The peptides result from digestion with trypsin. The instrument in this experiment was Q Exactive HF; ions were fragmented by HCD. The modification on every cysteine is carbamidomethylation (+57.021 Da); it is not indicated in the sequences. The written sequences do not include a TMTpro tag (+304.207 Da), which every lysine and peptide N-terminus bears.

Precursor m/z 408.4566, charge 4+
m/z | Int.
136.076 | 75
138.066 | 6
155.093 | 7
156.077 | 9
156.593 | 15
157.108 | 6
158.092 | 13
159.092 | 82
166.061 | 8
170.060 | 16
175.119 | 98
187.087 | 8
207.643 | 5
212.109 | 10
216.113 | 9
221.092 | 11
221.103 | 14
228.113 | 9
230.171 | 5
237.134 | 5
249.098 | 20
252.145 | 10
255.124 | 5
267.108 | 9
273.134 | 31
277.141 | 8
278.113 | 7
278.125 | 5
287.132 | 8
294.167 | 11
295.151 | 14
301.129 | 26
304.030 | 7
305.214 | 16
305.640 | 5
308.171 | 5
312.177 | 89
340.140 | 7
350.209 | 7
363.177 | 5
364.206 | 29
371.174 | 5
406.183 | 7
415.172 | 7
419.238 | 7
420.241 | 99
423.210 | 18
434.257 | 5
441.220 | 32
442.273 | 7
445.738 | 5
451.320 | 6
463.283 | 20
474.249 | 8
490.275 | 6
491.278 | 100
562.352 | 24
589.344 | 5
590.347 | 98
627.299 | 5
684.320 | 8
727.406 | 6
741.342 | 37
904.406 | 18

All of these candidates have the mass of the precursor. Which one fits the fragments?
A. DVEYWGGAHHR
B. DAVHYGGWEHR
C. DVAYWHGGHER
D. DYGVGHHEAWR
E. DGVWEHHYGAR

Option: B; peptide: DAVHYGGWEHR. How many b and y ions match? 5 for A, 16 for B, 4 for C, 2 for D and 2 for E.

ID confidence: confident
Annotation: 175.119 [y(1)], 312.177 [y(2)], 156.593 [y(2)^2], 441.220 [y(3)], 627.299 [y(4)], 684.320 [y(5)], 741.342 [y(6)], 371.174 [y(6)^2], 904.406 [y(7)], 420.241 [b(1)], 491.278 [b(2)], 590.347 [b(3)], 727.406 [b(4)], 364.206 [b(4)^2], 445.738 [b(5)^2], 474.249 [b(6)^2], 157.108 [y(1)-H2O], 158.092 [y(1)-NH3], 294.167 [y(2)-H2O], 295.151 [y(2)-NH3], 423.210 [y(3)-H2O], 212.109 [y(3)-H2O^2], 305.640 [y(4)-NH3^2], 463.283 [a(2)], 562.352 [a(3)], 221.092 [internal YG], 237.134 [internal VH], 249.098 [internal EH-H2O], 267.108 [internal EH], 273.134 [internal HY-CO], 278.113 [internal YGG], 301.129 [internal HY], 308.171 [internal AVH], 415.172 [internal HYGG], 136.076 [imm(Y)], 159.092 [imm(W)], 305.214 [intact tag]